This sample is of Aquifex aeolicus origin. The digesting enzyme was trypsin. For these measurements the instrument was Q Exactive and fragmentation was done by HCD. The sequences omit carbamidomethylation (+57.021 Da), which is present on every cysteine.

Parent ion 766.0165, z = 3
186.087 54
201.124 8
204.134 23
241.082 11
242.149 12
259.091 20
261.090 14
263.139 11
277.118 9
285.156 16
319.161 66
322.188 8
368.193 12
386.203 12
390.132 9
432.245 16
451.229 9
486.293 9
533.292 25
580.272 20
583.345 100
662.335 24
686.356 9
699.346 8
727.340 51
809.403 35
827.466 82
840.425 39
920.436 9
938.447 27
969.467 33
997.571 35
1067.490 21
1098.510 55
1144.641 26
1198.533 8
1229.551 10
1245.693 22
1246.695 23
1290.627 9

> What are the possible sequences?
ALHEEFIEEMEEFETIN(+0.98)GK [99%]

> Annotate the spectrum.
y2 204.134
internal-EE-H2O 241.082
internal-EE 259.091
internal-EM 261.090
internal-EF 277.118
y3 319.161
b3 322.188
internal-EEM 390.132
y4 432.245
b4 451.229
y5 533.292
b5 580.272
y6 662.335
a6 699.346
b6 727.340
y7 809.403
b7 840.425
y8-H2O 920.436
y8 938.447
b8 969.467
y9 1067.490
b9 1098.510
y10 1198.533
b10 1229.551